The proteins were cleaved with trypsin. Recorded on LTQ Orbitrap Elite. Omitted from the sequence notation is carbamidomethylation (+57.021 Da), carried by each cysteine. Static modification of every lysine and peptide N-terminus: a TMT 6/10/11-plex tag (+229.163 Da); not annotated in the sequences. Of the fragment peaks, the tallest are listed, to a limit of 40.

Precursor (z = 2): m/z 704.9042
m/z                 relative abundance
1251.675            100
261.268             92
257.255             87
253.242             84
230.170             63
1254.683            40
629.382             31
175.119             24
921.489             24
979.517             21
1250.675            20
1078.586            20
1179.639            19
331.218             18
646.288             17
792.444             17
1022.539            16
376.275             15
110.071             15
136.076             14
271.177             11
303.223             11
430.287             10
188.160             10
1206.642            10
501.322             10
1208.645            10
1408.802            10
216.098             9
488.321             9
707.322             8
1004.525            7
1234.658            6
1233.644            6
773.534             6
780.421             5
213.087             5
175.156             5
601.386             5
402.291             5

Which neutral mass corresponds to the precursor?
From (m/z − 1.00728) × 2 we get 1407.794 Da.

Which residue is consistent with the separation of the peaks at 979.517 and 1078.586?
The two peaks differ by 99.069; this matches valine (V), residue mass 99.068.

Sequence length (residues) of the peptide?
10 amino acid residues.

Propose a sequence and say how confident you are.
- TVAQYETVIR (prob. 99%)

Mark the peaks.
230.17 cleaved tag, 629.38 b4, 175.12 y1, 921.49 b6, 979.52 y8, 1078.59 y9, 331.22 b1, 792.44 b5, 1022.54 b7, 136.08 Y immonium, 271.18 y2-NH3, 303.22 a1, 430.29 b2, 501.32 b3, 1408.80 precursor, 488.32 y4, 1004.53 b7-H2O, 780.42 y6, 601.39 a4, 402.29 a2